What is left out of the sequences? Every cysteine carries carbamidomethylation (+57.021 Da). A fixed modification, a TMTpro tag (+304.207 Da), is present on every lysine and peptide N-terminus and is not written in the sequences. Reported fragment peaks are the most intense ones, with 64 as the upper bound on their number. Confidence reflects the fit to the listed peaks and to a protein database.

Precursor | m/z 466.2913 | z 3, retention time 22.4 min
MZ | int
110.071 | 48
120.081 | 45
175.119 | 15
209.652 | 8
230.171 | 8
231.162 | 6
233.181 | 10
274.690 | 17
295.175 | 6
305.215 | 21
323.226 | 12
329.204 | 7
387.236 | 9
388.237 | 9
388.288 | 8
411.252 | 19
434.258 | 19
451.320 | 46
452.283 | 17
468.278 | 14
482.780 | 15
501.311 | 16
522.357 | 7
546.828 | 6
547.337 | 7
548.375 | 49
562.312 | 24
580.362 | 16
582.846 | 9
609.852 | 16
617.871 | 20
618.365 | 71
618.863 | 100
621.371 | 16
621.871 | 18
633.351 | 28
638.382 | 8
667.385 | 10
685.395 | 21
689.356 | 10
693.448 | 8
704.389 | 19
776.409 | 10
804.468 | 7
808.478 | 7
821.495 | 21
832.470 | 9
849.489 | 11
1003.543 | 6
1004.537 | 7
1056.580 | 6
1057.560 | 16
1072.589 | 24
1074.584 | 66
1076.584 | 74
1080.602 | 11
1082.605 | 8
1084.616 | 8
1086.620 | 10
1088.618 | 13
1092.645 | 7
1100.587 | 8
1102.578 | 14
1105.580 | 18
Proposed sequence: RGPSFPK
Certainty: 90%
Alternatives: nothing close
Modifications: only the fixed ones; Chemical formula: C52[13C]14H107N13[15N]4O15; Monoisotopic mass: 1395.8484 Da; From protein: Inactive tyrosine-protein kinase PRAG1 (PRAG1, Q86YV5); Protein positions: 303-309; Observed mass: 1395.852 Da; Residues the ladder does not order: G2-F5
Assignments: 120.081 F immonium | 231.162 b1²⁺ | 274.690 y2²⁺ | 305.215 tag ion | 451.320 y1 | 501.311 b2-NH3 | 548.375 y2 | 685.395 b4-NH3 | 821.495 a5 | 832.470 b5-NH3 | 849.489 b5

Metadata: Sample organism: Homo sapiens. The sample: material: cells. The protease used was trypsin. Method used for fragmentation: HCD.